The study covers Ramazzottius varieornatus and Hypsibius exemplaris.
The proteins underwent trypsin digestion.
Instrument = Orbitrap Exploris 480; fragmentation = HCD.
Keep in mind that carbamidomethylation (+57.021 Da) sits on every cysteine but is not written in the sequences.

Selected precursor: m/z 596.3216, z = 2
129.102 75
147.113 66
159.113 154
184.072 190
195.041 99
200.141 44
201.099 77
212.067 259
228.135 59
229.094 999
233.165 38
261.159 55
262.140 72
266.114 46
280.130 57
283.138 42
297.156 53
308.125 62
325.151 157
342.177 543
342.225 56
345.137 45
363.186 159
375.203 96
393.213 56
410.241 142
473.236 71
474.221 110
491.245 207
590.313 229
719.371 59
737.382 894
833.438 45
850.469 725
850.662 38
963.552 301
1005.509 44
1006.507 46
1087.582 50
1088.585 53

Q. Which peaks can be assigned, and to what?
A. 147.11 is y1; 262.14 is y2; 363.19 is y3; 491.25 is y4; 590.31 is y5; 737.38 is y6; 850.47 is y7; 963.55 is y8; 229.09 is b2; 342.18 is b3; 129.10 is y1-H2O; 473.24 is y4-H2O; 474.22 is y4-NH3; 719.37 is y6-H2O; 833.44 is y7-NH3; 212.07 is b2-NH3; 325.15 is b3-NH3; 201.10 is a2; 200.14 is internal NL-CO; 228.14 is internal NL; 233.17 is internal IF-CO; 261.16 is internal IF; 375.20 is internal FVQ

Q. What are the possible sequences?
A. NNLIFVQTDK
Confidence in the match: 99%
Other possibilities: none

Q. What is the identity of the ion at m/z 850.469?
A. m/z 850.469 is assigned as y7, that is, the last 7 residues (IFVQTDK), charge 1+.

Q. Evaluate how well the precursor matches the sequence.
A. The theoretical value, m/z 596.3220, yields a relative error of -0.7 ppm.

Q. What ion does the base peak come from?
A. The peak at m/z 229.094 belongs to b2, i.e. the first 2 residues (NN), charge 1+.

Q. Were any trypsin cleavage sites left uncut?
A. No missed sites.